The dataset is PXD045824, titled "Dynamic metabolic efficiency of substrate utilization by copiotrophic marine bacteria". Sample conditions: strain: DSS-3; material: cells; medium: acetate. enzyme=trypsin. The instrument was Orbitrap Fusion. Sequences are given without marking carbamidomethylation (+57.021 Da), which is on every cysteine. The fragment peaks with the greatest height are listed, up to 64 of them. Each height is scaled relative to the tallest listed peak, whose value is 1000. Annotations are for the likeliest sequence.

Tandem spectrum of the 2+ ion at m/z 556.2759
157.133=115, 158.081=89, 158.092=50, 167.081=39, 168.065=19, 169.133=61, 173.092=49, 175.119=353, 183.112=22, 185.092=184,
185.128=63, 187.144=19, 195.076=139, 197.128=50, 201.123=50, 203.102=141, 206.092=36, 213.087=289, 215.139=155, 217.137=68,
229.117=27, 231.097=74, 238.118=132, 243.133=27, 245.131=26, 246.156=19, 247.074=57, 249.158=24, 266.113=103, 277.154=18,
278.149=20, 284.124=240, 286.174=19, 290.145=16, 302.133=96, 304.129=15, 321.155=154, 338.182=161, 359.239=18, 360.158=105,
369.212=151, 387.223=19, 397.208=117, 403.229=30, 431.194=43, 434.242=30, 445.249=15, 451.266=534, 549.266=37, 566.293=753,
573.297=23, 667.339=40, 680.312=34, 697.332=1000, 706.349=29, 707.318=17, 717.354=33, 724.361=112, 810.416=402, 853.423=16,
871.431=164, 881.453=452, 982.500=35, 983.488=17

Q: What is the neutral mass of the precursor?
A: The expression (m/z − 1.00728) × 2 evaluates to 1110.537 Da.

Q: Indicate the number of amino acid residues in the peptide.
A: Peptide length = 9 residues.

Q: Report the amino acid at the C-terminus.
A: That is arginine (R).

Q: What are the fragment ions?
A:
157.133  int AL-28
158.092  y1-17
173.092  int TA
175.119  y1
185.128  int AL
201.123  int DI-28
203.102  a2
213.087  b2-18
217.137  int LM-28
229.117  int DI
231.097  b2
245.131  int LM
247.074  int MD
249.158  int IY-28
277.154  int IY
284.124  b3-18
286.174  int TAL
302.133  b3
321.155  y2-17
338.182  y2
360.158  int LMD
397.208  b4-18
431.194  int ALMD
434.242  y3-17
451.266  y3
549.266  y4-17
566.293  y4
680.312  y5-17
697.332  y5
810.416  y6
881.453  y7
982.500  y8

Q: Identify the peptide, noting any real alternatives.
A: ETALMDIYR, 99%